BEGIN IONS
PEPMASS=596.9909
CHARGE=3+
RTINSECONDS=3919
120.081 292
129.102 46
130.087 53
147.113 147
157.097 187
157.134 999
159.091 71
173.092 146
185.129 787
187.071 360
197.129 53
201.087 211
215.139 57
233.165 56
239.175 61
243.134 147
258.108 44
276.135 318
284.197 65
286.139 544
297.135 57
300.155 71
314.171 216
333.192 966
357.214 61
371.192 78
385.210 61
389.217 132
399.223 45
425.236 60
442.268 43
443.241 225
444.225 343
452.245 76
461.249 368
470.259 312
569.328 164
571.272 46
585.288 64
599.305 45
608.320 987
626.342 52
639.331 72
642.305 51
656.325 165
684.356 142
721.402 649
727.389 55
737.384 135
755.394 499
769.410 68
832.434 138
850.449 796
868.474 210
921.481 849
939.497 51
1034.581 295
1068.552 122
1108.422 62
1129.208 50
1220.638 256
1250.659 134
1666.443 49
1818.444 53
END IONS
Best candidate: ALVGEVGELAELFQWK
How sure: 99%
PTMs: none; Error: +2.8 ppm; Share of listed intensity explained: 89%; Protein: dCTP pyrophosphatase 1 (DCTPP1, Q9H773); Location: 59-74; Organism: Homo sapiens; Measured neutral mass: 1787.951 Da; Order not shown by the fragments: A1-L2, G4-E5
Labelled peaks: 120.081 = F immonium; 129.102 = y1-H2O+; 130.087 = y1-NH3+; 147.113 = y1+; 157.097 = int. VG; 157.134 = a2+; 159.091 = W immonium; 173.092 = int. AE-CO; 185.129 = b2+; 187.071 = int. GE; 201.087 = int. AE; 215.139 = int. EL-CO; 243.134 = int. EL; 276.135 = int. FQ; 284.197 = b3+; 286.139 = int. VGE; 300.155 = int. GEL; 314.171 = int. ELA; 333.192 = y2+; 371.192 = int. GELA; 385.210 = int. VGEV; 389.217 = int. LFQ; 399.223 = int. LVGE; 442.268 = a5+; 443.241 = y3-H2O+; 444.225 = y3-NH3+; 452.245 = b5-H2O+; 461.249 = y3+; 470.259 = b5+; 569.328 = b6+; 608.320 = y4+; 626.342 = b7+; 721.402 = y5+; 737.384 = b8-H2O+; 755.394 = b8+; 832.434 = y6-H2O+; 850.449 = y6+; 868.474 = b9+; 921.481 = y7+; 1034.581 = y8+; 1068.552 = b11+; 1220.638 = y10+

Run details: The biological source of the sample is Homo sapiens. Fragmented by HCD.